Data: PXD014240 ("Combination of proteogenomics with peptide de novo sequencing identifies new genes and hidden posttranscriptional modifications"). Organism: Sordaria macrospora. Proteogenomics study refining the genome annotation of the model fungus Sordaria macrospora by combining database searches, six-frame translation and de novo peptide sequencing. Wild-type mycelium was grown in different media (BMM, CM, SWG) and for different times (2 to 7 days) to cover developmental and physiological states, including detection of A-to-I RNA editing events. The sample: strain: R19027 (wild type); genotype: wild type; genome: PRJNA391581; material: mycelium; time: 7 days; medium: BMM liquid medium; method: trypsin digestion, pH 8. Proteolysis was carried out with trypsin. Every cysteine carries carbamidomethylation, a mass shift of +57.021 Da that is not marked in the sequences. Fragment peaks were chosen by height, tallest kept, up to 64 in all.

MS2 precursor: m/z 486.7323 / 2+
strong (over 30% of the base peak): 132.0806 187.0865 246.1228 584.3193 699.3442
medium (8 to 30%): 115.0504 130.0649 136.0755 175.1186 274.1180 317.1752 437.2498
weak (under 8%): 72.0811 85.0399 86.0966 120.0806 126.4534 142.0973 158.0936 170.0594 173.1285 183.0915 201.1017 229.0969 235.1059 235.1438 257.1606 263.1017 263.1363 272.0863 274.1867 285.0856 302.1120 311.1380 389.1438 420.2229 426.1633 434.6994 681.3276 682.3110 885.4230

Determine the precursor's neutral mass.
M = (m/z − 1.00728) × 2 = 971.450 Da.

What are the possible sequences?
SWDFYVR
Reliability: 99%
Alternative assignments: none

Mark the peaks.
72.0811  imm V
120.0806  imm F
136.0755  imm Y
158.0936  y1-NH3
175.1186  y1
235.1059  int. DF-CO
235.1438  int. YV-CO
246.1228  a2
257.1606  y2-NH3
263.1017  int. DF
263.1363  int. YV
274.1180  b2
274.1867  y2
302.1120  int. WD
311.1380  int. FY
389.1438  b3
420.2229  y3-NH3
426.1633  int. DFY
434.6994  y6-NH3^2
437.2498  y3
584.3193  y4
681.3276  y5-H2O
682.3110  y5-NH3
699.3442  y5
885.4230  y6

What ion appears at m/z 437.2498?
At m/z 437.2498 the ion is y3, which denotes the last 3 residues (YVR), charge 1+.